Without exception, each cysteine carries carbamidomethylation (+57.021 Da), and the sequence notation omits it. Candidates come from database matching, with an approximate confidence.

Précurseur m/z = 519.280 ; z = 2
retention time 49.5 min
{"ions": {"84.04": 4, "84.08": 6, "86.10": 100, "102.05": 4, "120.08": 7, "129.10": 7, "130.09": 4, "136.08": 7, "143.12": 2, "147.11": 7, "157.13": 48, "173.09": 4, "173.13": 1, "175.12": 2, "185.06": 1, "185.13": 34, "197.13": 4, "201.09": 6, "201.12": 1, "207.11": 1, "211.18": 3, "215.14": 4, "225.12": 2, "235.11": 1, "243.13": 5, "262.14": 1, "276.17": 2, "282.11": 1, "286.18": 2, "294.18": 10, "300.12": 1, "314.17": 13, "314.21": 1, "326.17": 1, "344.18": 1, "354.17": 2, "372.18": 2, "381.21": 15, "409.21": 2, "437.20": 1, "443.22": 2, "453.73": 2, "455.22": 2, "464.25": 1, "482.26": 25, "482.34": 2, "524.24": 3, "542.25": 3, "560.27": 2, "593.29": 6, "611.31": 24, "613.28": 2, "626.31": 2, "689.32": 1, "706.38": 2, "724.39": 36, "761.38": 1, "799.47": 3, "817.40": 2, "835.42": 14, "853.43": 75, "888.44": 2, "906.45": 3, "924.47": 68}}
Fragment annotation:
| m/z | ion |
|---|---|
| 147.11 | y1 |
| 294.18 | y2 |
| 381.21 | y3 |
| 482.26 | y4 |
| 611.31 | y5 |
| 724.39 | y6 |
| 853.43 | y7 |
| 924.47 | y8 |
| 185.13 | b2 |
| 314.17 | b3 |
| 129.10 | y1-18 |
| 130.09 | y1-17 |
| 276.17 | y2-18 |
| 464.25 | y4-18 |
| 593.29 | y5-18 |
| 706.38 | y6-18 |
| 835.42 | y7-18 |
| 906.45 | y8-18 |
| 453.73 | y8-18^2+ |
| 157.13 | a2 |
| 286.18 | a3 |
| 173.09 | int. AE-28 |
| 201.09 | int. AE |
| 215.14 | int. EL-28 |
| 225.12 | int. EL-18 |
| 243.13 | int. EL |
| 326.17 | int. LET-18 |
| 344.18 | int. LET |
| 354.17 | int. ELE-18 |
| 372.18 | int. ELE |
| 84.04 | Imm-E-18 |
| 84.08 | Imm-K-17 |
| 86.10 | Imm-L/I |
| 102.05 | Imm-E |
| 120.08 | Imm-F |
Peptide matches: {"IAELETSFK": "99%"}
Mods: none | Monoisotopic mass: 1036.5441 Da | Matched intensity: 90% | Backbone bonds with an ion: 8 of 8 | Species: Pisum sativum | Precursor neutral mass: 1036.545 Da

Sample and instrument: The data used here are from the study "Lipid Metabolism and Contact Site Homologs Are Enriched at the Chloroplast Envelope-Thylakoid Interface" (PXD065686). The sample comes from Lathyrus oleraceus. Sample conditions: material: chloroplast membrane fraction; extract: sucrose gradient membrane fraction, in-gel tryptic digest. The protease used was trypsin. Mass spectrometer used: Orbitrap Eclipse.